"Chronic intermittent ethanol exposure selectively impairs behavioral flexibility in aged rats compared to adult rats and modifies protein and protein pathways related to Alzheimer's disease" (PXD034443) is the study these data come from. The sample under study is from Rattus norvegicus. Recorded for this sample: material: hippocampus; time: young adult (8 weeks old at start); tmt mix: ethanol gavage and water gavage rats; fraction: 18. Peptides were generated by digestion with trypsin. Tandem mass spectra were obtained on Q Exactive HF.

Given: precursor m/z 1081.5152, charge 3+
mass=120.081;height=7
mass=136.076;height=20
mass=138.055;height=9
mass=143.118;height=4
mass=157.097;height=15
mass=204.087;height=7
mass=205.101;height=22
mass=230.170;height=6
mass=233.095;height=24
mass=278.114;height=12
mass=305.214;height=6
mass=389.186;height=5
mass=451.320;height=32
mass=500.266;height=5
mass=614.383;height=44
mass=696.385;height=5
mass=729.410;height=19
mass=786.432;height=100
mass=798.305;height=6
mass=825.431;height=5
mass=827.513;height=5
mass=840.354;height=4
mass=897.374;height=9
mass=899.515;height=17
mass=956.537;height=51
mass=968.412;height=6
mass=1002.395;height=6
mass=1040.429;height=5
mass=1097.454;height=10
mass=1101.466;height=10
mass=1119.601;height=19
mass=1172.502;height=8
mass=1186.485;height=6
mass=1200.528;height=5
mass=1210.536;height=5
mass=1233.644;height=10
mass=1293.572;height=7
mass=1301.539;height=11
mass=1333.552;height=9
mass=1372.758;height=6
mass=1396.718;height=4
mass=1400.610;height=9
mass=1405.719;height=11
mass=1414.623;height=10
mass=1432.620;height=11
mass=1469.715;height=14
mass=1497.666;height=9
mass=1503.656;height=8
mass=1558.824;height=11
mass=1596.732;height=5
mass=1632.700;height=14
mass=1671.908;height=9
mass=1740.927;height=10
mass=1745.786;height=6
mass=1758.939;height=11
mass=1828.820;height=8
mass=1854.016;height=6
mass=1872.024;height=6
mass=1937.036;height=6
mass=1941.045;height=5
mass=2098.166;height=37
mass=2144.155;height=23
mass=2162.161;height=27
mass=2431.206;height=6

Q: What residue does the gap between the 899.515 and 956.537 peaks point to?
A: The separation is 57.022, consistent with glycine (G) at residue mass 57.021.

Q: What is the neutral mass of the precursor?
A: It comes to 3241.524 Da, via (m/z − 1.00728) × 3.

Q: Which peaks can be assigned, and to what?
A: 451.320 [y1 +K[TMTpro]], 614.383 [y2 +Y], 729.410 [y3 +D], 786.432 [y4 +G], 899.515 [y5 +I], 956.537 [y6 +G], 1119.601 [y7 +Y], 1233.644 [y8 +N], 1396.718 [y9 +Y], 233.095 [b2 +TM], 389.186 [b4 +VG], 1186.485 [b11], 1333.552 [b12 +F], 1432.620 [b13 +V], 1503.656 [b14 +A], 1632.700 [b15 +E], 1745.786 [b16 +L], 1828.820 [b17-H2O], 205.101 [a2], 157.097 [int(VG)], 278.114 [int(YN)], 120.081 [F immonium], 136.076 [Y immonium], 305.214 [cleaved tag]

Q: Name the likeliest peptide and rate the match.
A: TMVGFGPEDDHFVAELTYNYGIGDYK[TMTpro]
Probability: 99%
Not ruled out: none